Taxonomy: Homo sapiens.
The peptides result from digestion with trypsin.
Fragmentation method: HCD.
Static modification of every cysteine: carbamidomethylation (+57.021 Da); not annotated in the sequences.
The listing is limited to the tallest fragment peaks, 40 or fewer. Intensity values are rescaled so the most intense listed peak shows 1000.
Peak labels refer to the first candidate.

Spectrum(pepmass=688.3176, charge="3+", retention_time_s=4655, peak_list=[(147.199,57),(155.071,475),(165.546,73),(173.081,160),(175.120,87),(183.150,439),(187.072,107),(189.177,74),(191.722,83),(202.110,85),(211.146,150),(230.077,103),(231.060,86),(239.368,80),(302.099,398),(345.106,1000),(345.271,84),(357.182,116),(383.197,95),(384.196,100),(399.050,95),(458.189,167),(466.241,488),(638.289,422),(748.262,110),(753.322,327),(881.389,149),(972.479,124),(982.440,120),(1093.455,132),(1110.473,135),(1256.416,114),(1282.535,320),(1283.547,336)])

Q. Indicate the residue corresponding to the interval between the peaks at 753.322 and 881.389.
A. That is a gap of 128.067, so it matches glutamine (Q) (residue mass 128.059).

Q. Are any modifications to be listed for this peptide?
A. Yes, modified as follows: carbamylation on the N-terminus.

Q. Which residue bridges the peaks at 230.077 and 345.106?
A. The residue matching the gap of 115.029 is aspartate (D), residue mass 115.027.

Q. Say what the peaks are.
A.
y1 +R 175.120
y4 +FGS 466.241
y6 +GD 638.289
y7 +D 753.322
y8 +Q 881.389
y9 +T 982.440
y10 +Q 1110.473
y12 +GD 1282.535
b2 +[Carbamyl]-AD 230.077
b3 +D 345.106
b4 +L 458.189
y10-NH3 1093.455
LP-CO internal 183.150
LP internal 211.146
DD internal 231.060
PLGD internal 383.197
y12 isotope 1283.547

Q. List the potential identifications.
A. [Carbamyl]-ADDLLPLGDQTQDGDFGSR
Confidence: 0.99

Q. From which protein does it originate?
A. U4/U6.U5 tri-snRNP-associated protein 1 (SART1, O43290), residues 420 to 438.

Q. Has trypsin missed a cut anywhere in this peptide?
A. Zero missed sites.